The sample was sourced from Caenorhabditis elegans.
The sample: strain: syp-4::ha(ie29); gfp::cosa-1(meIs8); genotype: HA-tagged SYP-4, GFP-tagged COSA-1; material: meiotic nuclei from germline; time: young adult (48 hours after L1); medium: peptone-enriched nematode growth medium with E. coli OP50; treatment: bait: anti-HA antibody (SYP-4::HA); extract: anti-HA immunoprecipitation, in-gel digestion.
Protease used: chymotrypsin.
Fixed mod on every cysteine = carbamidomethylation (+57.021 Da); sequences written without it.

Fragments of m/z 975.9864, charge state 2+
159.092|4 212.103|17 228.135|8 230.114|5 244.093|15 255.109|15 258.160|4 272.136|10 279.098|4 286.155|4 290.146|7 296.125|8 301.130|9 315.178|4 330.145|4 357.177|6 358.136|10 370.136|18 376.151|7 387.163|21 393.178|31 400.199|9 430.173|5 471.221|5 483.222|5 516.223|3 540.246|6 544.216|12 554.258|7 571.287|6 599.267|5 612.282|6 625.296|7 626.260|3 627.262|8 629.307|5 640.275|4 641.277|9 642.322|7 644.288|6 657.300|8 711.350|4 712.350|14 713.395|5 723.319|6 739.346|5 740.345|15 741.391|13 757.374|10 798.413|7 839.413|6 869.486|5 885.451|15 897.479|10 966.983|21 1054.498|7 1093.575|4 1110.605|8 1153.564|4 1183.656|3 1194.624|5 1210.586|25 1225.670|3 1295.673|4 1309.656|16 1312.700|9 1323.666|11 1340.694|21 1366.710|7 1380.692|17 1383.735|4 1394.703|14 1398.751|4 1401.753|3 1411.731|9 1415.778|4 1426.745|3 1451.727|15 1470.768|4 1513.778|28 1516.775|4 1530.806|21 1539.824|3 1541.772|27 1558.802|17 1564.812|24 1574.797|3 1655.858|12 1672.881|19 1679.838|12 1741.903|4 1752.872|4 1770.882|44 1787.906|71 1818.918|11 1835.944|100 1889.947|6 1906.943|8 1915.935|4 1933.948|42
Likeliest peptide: DRDLAAVGVGRTEAFPNY
Match confidence: 0.99
Mods: none | Molecular formula: C85H131N25O28 | Theoretical neutral mass: 1949.9595 Da | Cleavages seen: 15 of 17 | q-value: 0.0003 | Observed mass: 1949.958 Da | Residues whose order the peaks leave open: G10-R11, T12-E13
Assignments:
212.103	internal-PN
228.135	internal-AVG
255.109	b2-NH3
272.136	b2
279.098	y2-NH3
296.125	y2
315.178	internal-GRT
370.136	b3-NH3
376.151	y3-NH3
387.163	b3
393.178	y3
483.222	b4-NH3
540.246	y4
554.258	b5-NH3
571.287	b5
625.296	b6-NH3
642.322	b6
713.395	a7
741.391	b7
798.413	b8
869.486	a9
885.451	b17^2
897.479	b9
966.983	p-H2O^2
1054.498	y9
1093.575	b11-NH3
1110.605	b11
1153.564	y10
1194.624	b12-NH3
1210.586	y11
1309.656	y12
1312.700	a13
1323.666	b13-NH3
1340.694	b13
1380.692	y13
1383.735	a14
1394.703	b14-NH3
1411.731	b14
1451.727	y14
1530.806	a15
1541.772	b15-NH3
1558.802	b15
1564.812	y15
1655.858	b16
1679.838	y16
1752.872	b17-NH3
1818.918	y17-NH3
1835.944	y17